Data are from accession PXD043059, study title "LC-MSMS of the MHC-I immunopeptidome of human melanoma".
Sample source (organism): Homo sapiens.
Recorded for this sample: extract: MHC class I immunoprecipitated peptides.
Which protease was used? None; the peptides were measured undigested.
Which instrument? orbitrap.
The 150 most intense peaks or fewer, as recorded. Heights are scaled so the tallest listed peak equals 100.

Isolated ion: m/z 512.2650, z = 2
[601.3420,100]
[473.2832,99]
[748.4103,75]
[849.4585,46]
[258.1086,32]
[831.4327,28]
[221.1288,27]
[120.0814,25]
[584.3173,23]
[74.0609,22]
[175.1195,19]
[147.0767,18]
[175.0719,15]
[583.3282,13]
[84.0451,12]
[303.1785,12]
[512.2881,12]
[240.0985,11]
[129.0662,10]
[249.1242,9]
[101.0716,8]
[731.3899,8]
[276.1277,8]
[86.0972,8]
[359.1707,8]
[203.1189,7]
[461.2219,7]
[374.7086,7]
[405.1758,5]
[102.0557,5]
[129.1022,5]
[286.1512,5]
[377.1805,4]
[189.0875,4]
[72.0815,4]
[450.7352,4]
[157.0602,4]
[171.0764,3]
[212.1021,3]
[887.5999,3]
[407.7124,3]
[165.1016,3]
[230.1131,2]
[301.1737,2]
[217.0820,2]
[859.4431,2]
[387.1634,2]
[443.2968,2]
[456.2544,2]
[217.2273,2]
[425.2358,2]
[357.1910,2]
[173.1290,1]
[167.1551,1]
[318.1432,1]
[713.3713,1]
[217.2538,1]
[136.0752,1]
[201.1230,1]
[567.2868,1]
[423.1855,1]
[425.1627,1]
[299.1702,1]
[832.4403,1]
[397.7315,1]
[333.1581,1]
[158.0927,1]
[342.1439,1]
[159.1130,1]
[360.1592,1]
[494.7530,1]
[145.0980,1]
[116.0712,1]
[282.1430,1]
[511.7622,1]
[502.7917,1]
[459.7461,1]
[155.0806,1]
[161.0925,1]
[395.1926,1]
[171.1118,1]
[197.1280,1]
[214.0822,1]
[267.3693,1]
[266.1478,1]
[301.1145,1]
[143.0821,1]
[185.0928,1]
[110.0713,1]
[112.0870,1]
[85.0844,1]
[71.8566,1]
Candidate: SSTFQGIQR
Estimated confidence: 0.99
Alternatives: none
Modifications: none
Theoretical neutral mass: 1022.5145 Da
Precursor mass error: +0.9 ppm
Cleavages seen: 6 of 8
Protein: Intermembrane lipid transfer protein VPS13C (VPS13C, Q709C8)
Location: 3575-3583
Taxon: Homo sapiens
Neutral mass: 1022.515 Da
Order not shown by the fragments: G6-I7
Assigned peaks:
y(5): 601.3420
y(4): 473.2832
y(6): 748.4103
y(7): 849.4585
b(3)-H2O: 258.1086
TF-CO internal: 221.1288
imm F: 120.0814
y(5)-NH3: 584.3173
imm T: 74.0609
y(1): 175.1195
a(2): 147.0767
b(2): 175.0719
imm Q-NH3: 84.0451
y(2): 303.1785
TF internal: 249.1242
imm Q: 101.0716
y(6)-NH3: 731.3899
imm L/I: 86.0972
TFQ-H2O internal: 359.1707
y(6)++: 374.7086
b(4)-H2O: 405.1758
y(2)-NH3: 286.1512
TFQ internal: 377.1805
ST internal: 189.0875
b(2)-H2O: 157.0602
ST-H2O internal: 171.0764
y(5)++: 301.1737
y(4)-NH3: 456.2544
y(7)++: 425.2358
b(4): 423.1855
QGI internal: 299.1702
FQG internal: 333.1581
y(1)-NH3: 158.0927
y(8)-H2O++: 459.7461
ST-CO internal: 161.0925
a(4): 395.1926
GI internal: 171.1118
imm R-NH3: 112.0870